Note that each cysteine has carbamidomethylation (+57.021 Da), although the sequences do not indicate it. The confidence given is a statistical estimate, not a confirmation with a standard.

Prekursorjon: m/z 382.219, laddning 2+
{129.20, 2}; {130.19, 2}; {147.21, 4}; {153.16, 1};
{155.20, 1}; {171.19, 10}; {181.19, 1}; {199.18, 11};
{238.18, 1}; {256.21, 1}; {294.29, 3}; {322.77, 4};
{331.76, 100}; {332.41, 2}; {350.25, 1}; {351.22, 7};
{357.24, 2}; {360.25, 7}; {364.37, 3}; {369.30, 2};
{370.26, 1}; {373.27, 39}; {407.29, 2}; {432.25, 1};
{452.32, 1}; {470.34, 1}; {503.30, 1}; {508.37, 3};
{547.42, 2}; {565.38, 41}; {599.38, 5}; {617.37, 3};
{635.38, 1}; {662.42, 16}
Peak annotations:
mz,ion
147.21,y1
294.29,y2
407.29,y3
508.37,y4
565.38,y5
662.42,y6
331.76,y6 2+
199.18,b2
617.37,b6
322.77,y6-H2O 2+
599.38,b6-H2O
171.19,a2
373.27,precursor-H2O 2+
First choice: TPGTLFK
Conf.: almost certain, 99%
Monoisotopic mass: 762.4276 Da | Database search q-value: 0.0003 | Taxon: Prymnesium parvum | Stretches of unproven order: none

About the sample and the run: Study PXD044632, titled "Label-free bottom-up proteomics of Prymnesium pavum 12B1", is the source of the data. The sample analysed here came from Prymnesium parvum. Experimental condition: strain: 12B1; material: lyophilized cell pellet; extract: tryptic peptides (urea/SDS lysate). Proteolysis was carried out with trypsin. MS/MS on Orbitrap Fusion, fragmentation by CID. Low-resolution MS/MS; allow 0.5 m/z on fragment masses.